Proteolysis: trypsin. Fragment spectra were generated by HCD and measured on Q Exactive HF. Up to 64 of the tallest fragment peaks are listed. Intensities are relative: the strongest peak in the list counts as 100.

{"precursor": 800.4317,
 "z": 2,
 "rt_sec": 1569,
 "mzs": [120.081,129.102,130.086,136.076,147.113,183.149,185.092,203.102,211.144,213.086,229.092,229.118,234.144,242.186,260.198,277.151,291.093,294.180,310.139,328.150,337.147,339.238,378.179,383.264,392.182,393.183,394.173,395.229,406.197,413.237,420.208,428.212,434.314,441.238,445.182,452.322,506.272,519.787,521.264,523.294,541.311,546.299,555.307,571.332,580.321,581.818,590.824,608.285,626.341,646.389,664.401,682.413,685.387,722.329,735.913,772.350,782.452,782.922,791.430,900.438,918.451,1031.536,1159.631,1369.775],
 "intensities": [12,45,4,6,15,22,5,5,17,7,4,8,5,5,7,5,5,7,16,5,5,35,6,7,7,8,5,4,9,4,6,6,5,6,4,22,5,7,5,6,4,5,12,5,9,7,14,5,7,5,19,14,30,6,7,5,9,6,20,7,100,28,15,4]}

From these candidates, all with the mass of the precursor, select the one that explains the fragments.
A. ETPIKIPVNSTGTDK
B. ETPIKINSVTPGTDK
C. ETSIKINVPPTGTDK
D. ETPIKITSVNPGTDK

Answer: A, ETPIKIPVNSTGTDK. Match counts for b and y ions: 15 for A, 13 for B, 7 for C and 13 for D.

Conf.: 99%
Fragment ions: {"129.102": "y1-H2O", "130.086": "y1-NH3", "147.113": "y1", "183.149": "internal PI-CO", "203.102": "a2", "211.144": "internal PI", "213.086": "b2-H2O", "242.186": "internal IK", "310.139": "b3-H2O", "328.150": "b3", "339.238": "internal PIK", "413.237": "a4", "420.208": "y4", "441.238": "b4", "452.322": "internal PIKI", "580.321": "y11++", "590.824": "b11++", "608.285": "y6", "664.401": "b6-H2O", "682.413": "b6", "685.387": "y13++", "722.329": "y7", "735.913": "y14++", "791.430": "precursor-H2O++", "900.438": "y9-H2O", "918.451": "y9", "1031.536": "y10", "1159.631": "y11", "1369.775": "y13"}